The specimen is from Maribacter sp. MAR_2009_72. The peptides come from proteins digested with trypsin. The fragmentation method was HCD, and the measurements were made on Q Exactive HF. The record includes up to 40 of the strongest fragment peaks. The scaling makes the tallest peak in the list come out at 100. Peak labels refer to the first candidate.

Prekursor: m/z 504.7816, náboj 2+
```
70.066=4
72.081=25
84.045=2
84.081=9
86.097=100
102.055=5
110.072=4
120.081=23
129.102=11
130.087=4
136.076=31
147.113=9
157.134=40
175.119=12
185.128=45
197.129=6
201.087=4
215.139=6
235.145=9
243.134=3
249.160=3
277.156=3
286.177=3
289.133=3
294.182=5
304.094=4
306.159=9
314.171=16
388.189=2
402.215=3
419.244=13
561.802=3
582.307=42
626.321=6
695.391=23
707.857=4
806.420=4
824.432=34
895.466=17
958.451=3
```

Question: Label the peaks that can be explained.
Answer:
175.119 → y1 +R
306.159 → y2 +M
419.244 → y3 +L
582.307 → y4 +Y
695.391 → y5 +I
824.432 → y6 +E
895.466 → y7 +A
185.128 → b2 +LA
314.171 → b3 +E
289.133 → y2-NH3
402.215 → y3-NH3
806.420 → y6-H2O
157.134 → a2
286.177 → a3
201.087 → int AE
215.139 → int EI-CO
243.134 → int EI
249.160 → int IY-CO
277.156 → int IY
84.045 → imm. E-H2O
86.097 → imm. L/I
102.055 → imm. E
136.076 → imm. Y

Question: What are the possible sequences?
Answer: LAEIYLMR - 0.99

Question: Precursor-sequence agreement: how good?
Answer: Calculation gives m/z 504.7810, hence an error of +1.2 ppm.

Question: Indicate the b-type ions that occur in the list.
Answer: b2 and b3.

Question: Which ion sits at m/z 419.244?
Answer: At m/z 419.244 the ion is y3, which denotes the last 3 residues (LMR), charge 1+.

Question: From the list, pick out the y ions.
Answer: y1, y2, y3, y4, y5, y6 and y7.